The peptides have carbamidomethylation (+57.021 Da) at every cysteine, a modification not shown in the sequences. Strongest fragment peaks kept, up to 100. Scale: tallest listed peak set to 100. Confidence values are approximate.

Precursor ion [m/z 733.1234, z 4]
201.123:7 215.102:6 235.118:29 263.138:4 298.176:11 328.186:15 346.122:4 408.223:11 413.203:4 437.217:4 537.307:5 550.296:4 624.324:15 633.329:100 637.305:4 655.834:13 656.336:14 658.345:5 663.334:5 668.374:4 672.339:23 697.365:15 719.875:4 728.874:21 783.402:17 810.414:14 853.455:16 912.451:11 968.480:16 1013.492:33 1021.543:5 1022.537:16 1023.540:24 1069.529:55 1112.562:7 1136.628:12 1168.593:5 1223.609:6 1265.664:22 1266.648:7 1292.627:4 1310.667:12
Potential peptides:
1. HPHATDKDVISAALYPTVTEDFLNFK: 0.90
Modifications: none; Chemical formula: C134H201N33O41; Calculated mass: 2928.4658 Da; Precursor error: -0.4 ppm; Bond coverage: 11 of 25; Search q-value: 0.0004; From protein: Pyruvate carboxylase (NEZAVI_LOCUS3157, A0A9P0GZW9); Residues: 1018-1043; Protein's organism: Nezara viridula; Neutral mass: 2928.464 Da; Order not fixed by the main ion series: H1-P2, H3-K7, D8-A13, P16-T17, F22-L23, N24-K26
Peak identities: 408.223 is y(3) | 668.374 is y(5) | 783.402 is y(6) | 912.451 is y(7) | 1013.492 is y(8) | 1112.562 is y(9) | 1310.667 is y(11) | 655.834 is y(11)(2+) | 235.118 is b(2) | 263.138 is b(7)(3+) | 672.339 is b(13)(2+) | 728.874 is b(14)(2+) | 810.414 is b(15)(2+) | 663.334 is b(13)-H2O(2+) | 719.875 is b(14)-H2O(2+) | 298.176 is internal PTV | 328.186 is internal DVI | 346.122 is internal TED | 656.336 is y(11)(2+) iso1

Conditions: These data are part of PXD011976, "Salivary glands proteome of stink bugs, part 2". The specimen is from Nezara viridula. Sample conditions: material: salivary glands; sex and stage: mature female; extract: soluble protein extract, trypsin digest. The digest was prepared with trypsin. The measurements were made on Q Exactive Plus.